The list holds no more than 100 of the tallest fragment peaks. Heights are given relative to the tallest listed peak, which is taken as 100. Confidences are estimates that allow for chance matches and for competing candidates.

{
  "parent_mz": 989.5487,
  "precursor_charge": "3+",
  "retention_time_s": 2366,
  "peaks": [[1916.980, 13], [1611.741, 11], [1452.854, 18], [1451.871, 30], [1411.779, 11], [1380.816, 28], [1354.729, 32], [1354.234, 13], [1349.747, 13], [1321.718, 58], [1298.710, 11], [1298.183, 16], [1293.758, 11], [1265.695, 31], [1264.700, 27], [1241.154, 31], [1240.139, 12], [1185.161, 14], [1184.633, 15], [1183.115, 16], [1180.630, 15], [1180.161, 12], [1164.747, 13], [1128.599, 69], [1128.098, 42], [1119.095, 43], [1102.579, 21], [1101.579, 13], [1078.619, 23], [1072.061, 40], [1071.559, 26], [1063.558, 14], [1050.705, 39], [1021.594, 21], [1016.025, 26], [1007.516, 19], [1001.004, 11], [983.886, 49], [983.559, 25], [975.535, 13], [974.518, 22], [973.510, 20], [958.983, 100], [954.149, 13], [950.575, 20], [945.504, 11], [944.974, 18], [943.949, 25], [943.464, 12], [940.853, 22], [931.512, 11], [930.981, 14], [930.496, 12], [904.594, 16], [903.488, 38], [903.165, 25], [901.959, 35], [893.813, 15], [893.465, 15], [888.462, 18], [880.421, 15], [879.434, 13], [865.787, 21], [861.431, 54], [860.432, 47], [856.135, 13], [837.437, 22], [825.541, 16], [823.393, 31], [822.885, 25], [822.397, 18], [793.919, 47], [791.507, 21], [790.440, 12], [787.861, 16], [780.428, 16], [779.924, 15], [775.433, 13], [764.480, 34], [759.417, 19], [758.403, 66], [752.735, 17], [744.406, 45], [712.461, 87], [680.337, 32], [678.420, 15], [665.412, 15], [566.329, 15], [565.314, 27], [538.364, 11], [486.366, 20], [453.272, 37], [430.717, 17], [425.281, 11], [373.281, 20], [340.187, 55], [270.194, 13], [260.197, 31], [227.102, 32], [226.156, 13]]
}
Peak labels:
ion	m/z
y2	260.197
y3	373.281
y4	486.366
y6	712.461
y7	825.541
y9	1050.705
y10	1164.747
y12	1380.816
y13	1451.871
b2	270.194
b6	665.412
b7	764.480
b8	950.575
b9	1021.594
b10	1078.619
b11	1264.700
b12	1321.718
b13++	758.403
b14++	793.919
b15++	837.437
b16++	901.959
b17	1916.980
b17++	958.983
b18++	1007.516
b19++	1071.559
b20++	1128.098
b22++	1241.154
b24++	1354.234
b20-H2O++	1119.095
p-H2O+++	983.559
p-NH3+++	983.886
int(PK)	226.156
int(PE)	227.102
int(LPE)	340.187
int(LPEL)	453.272
int(PKLPEL)	678.420
b19++ M+1	1072.061
b20++ M+1	1128.599
b11 M+1	1265.695
b24++ M+1	1354.729
Candidates, best first:
1. RIPVQAVWAGWGH[Carbamidomethyl]ASENPKLPELLLK (prob. 90%)
Modified residues: carbamidomethylation on H13 | Intensity explained: 55% | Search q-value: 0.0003 | From protein: Acetyl-CoA carboxylase 1 (ACACA, Q13085) | Neutral mass: 2965.624 Da

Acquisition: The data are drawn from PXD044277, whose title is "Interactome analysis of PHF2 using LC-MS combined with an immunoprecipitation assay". The sample was sourced from Homo sapiens. Enzymatic digestion was performed using trypsin. Precursors were fragmented using HCD; instrument: Q Exactive.